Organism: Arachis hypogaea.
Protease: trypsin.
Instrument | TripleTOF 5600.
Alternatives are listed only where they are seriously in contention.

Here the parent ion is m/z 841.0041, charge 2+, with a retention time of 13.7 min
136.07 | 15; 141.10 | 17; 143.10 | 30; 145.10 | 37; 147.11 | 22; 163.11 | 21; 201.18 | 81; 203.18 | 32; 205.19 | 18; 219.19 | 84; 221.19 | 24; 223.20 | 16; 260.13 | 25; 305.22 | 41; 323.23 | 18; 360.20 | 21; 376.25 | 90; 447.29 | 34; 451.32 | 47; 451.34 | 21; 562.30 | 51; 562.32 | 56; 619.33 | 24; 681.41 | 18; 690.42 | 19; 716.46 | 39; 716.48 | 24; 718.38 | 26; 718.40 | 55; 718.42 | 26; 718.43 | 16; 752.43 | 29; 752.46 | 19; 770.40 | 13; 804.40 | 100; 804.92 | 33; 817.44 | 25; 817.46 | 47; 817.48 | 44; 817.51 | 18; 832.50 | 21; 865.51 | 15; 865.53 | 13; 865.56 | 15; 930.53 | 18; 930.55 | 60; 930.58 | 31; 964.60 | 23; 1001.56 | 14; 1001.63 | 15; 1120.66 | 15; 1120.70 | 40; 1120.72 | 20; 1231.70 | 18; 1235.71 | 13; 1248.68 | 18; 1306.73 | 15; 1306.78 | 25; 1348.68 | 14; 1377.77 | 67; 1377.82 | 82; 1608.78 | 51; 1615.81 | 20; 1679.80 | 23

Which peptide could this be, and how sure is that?
[+304.2054]-AANGVVIATEK[+304.2054], 0.99

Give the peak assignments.
376.25	b1
447.29	b2
451.32	y1
681.41	y3
752.43	y4
832.50	precursor-NH3++
865.53	y5
964.60	y6
1120.70	y8